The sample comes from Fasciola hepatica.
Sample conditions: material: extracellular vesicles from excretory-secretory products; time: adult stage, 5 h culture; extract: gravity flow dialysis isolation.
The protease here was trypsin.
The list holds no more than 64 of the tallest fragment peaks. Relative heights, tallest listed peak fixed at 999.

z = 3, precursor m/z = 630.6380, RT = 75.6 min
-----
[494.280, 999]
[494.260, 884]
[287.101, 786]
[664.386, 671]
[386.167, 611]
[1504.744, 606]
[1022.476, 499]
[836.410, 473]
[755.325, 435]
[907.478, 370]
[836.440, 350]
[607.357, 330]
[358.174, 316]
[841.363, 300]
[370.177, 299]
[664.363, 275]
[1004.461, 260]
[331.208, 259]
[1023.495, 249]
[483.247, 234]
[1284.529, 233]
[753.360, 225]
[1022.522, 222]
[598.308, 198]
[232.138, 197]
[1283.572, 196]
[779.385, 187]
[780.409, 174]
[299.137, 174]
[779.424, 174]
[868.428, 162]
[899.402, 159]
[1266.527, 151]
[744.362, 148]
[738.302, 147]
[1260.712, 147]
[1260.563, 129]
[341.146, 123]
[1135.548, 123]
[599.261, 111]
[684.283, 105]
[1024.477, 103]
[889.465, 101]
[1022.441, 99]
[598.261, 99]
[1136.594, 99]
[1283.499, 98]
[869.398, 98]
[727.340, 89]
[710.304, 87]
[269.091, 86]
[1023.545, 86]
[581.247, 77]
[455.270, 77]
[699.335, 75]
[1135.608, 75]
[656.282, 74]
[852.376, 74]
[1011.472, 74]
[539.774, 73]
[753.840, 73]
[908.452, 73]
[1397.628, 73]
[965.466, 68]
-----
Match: DGNVPSNAIDAGDGIYVGR (confidence 0.99)
Mods: none; Formula: C79H124N24O30; Calculated mass: 1888.8915 Da; Mass error: +0.3 ppm; Bond coverage: 12 of 18; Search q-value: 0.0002; Source protein: DM9 domain-containing protein (D915_003994, A0A4E0R8Y4); Organism: Fasciola hepatica; Precursor neutral mass: 1888.892 Da
Peak identities:
-----
[494.280, 999] y4
[494.260, 884] unknown
[287.101, 786] b3
[664.386, 671] y6
[386.167, 611] b4
[1504.744, 606] y15
[1022.476, 499] y10
[836.410, 473] unknown
[755.325, 435] b8
[907.478, 370] y9
[836.440, 350] y8
[607.357, 330] y5
[358.174, 316] a4
[841.363, 300] unknown
[370.177, 299] unknown
[664.363, 275] unknown
[1004.461, 260] y10-H2O
[331.208, 259] y3
[1023.495, 249] unknown
[483.247, 234] unknown
[1284.529, 233] unknown
[753.360, 225] unknown
[1022.522, 222] unknown
[598.308, 198] unknown
[232.138, 197] y2
[1283.572, 196] b14
[779.385, 187] unknown
[780.409, 174] unknown
[299.137, 174] PSN internal
[779.424, 174] unknown
[868.428, 162] b9
[899.402, 159] unknown
[1266.527, 151] b14-NH3
[744.362, 148] y15-NH3^2
[738.302, 147] b8-NH3
[1260.712, 147] unknown
[1260.563, 129] unknown
[341.146, 123] unknown
[1135.548, 123] unknown
[599.261, 111] unknown
[684.283, 105] b7
[1024.477, 103] unknown
[889.465, 101] y9-H2O
[1022.441, 99] unknown
[598.261, 99] unknown
[1136.594, 99] unknown
[1283.499, 98] unknown
[869.398, 98] unknown
[727.340, 89] a8
[710.304, 87] unknown
[269.091, 86] b3-H2O
[1023.545, 86] unknown
[581.247, 77] unknown
[455.270, 77] unknown
[699.335, 75] unknown
[1135.608, 75] unknown
[656.282, 74] unknown
[852.376, 74] unknown
[1011.472, 74] unknown
[539.774, 73] unknown
[753.840, 73] unknown
[908.452, 73] unknown
[1397.628, 73] unknown
[965.466, 68] unknown
-----